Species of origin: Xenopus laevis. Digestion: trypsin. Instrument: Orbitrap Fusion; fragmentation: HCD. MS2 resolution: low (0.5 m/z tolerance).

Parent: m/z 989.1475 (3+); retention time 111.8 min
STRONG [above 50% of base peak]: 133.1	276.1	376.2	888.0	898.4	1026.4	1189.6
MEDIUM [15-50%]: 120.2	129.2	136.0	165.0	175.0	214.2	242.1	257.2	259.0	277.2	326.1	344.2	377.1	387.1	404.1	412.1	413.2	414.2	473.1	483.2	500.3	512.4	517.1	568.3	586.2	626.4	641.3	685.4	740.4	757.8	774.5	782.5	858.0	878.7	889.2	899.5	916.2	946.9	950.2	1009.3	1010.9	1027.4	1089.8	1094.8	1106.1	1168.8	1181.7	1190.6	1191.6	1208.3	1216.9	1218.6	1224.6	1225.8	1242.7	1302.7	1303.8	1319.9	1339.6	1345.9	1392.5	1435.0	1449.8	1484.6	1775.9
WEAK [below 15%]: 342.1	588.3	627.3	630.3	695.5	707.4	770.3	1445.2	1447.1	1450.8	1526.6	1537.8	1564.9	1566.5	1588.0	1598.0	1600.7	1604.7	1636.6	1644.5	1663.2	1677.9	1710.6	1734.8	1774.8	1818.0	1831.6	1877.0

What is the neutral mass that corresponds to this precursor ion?
Multiplying (m/z − 1.00728) by 3 gives a neutral mass of 2964.421 Da.

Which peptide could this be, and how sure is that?
FQQLLDDESDPLDFLYQSAVEVTHR, 99%

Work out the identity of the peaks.
136.0  immonium Y
175.0  y1
259.0  b2-NH3 or b4²⁺
276.1  b2
376.2  a3
387.1  b3-NH3
404.1  b3
413.2  y3
500.3  b4-NH3
517.1  b4
630.3  b5
641.3  y5
740.4  y6
888.0  y15²⁺
898.4  y8
899.5  y8+i
1026.4  y9
1027.4  y9+i
1168.8  y20²⁺
1189.6  y10
1190.6  y10+i
1191.6  b10
1218.6  b21-H2O²⁺
1302.7  y11
1303.8  y11+i
1345.9  y23²⁺
1449.8  y12
1450.8  y12+i
1677.9  y14
1774.8  y15

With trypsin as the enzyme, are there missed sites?
Missed sites: 0.

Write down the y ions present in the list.
y1, y3, y5, y6, y8, y9, y10, y11, y12, y14, y15, y20 and y23.